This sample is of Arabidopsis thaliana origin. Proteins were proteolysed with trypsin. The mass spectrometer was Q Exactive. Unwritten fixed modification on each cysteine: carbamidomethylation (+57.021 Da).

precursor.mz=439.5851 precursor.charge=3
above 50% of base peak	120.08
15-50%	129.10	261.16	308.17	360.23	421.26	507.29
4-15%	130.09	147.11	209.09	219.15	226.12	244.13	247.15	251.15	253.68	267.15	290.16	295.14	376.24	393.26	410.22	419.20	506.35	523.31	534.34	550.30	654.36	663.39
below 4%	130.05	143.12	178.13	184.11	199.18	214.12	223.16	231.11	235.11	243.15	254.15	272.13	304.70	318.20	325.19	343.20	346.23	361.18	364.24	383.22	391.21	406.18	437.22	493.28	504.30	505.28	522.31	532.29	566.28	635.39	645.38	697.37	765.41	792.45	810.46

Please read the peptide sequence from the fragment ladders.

The precursor ion (m/z 439.5851, charge 3+) has a neutral mass of 1315.733 Da.

For the y series, read from the C-terminus and start from water plus a proton (19.018):
y1 147.11: +128.09 = K
y2 261.16: +114.05 = N
y3 360.23: +99.07 = V
y4 507.29: +147.06 = F
y5 654.36: +147.07 = F
Remainder from the last y ion to MH+: 662.38 = an unread stretch

b ions, from the N-terminus, starting at a proton (1.007):
b? 308.17: +307.16 = an unread stretch
b? 421.26: +113.09 = L/I
b? 534.34: +113.08 = L/I
b? 663.39: +129.05 = E
b? 810.46: +147.07 = F

Sequence with mass gaps: (307.16 Da)LLEFFVNK. Each L may be isoleucine.

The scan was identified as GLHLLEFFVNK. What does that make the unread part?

GLH accounts for the 307.16 gap (calc. 307.164).
The peptide's calculated mass is 1315.729 Da.

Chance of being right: 99%
Fragment matches: 120.08 is immonium F, 261.16 is y_2, 308.17 is b_3, 360.23 is y_3, 507.29 is y_4, 421.26 is b_4, 129.10 is y_1-18, 663.39 is b_6, 534.34 is b_5, 147.11 is y_1, 244.13 is y_2-17, 219.15 is internal-FV-28, 267.15 is internal-FF-28, 654.36 is y_5, 290.16 is b_3-18, 251.15 is internal-LH, 295.14 is internal-FF, 247.15 is internal-FV, 393.26 is a_4, 130.09 is y_1-17, 506.35 is a_5, 635.39 is a_6, 243.15 is y_2-18, 223.16 is internal-LH-28, 810.46 is b_7, 214.12 is internal-VN, 254.15 is y_4^2+, 364.24 is internal-LHL, 143.12 is a_2, 343.20 is y_3-17, 493.28 is internal-HLLE, 792.45 is b_7-18, 645.38 is b_6-18